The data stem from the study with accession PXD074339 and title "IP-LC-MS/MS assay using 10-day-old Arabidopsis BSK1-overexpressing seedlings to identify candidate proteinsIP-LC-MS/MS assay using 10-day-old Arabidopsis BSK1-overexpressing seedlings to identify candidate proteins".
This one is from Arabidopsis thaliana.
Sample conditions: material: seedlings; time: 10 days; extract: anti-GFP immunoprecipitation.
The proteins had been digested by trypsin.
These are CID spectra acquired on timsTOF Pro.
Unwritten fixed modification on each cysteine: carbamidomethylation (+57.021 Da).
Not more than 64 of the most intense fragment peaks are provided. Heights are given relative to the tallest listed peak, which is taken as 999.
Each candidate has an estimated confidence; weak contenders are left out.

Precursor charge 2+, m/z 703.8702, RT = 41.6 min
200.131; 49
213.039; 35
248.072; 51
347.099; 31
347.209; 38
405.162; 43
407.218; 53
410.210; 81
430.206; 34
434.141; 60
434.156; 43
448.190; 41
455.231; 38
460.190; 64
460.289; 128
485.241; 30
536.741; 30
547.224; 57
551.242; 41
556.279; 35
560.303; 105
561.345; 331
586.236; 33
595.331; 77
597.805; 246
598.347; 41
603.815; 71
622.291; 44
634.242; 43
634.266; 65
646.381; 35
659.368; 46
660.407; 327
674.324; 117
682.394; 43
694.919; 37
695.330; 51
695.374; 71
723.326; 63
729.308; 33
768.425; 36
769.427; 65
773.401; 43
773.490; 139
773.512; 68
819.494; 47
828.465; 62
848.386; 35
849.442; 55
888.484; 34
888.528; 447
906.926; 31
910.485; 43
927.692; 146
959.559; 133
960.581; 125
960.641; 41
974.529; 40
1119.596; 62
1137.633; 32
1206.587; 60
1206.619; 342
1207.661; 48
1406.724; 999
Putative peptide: TVSCADIVTLATR (98%)
Modified residues: only the fixed ones; Monoisotopic mass: 1405.7235 Da; Mass error: +1.7 ppm; Matched intensity: 39%; Cleavages seen: 9 of 12; Neutral mass: 1405.726 Da
Fragment assignments:
| m/z | ion |
|---|---|
| 347.209 | y3 |
| 448.190 | b4 |
| 460.190 | int CADI |
| 460.289 | y4 |
| 560.303 | y10²⁺ |
| 561.345 | y5 |
| 603.815 | y11²⁺ |
| 634.242 | b6 |
| 660.407 | y6 |
| 695.374 | prec-NH3²⁺ |
| 773.490 | y7 |
| 888.528 | y8 |
| 959.559 | y9 |
| 1119.596 | y10 |
| 1206.619 | y11 |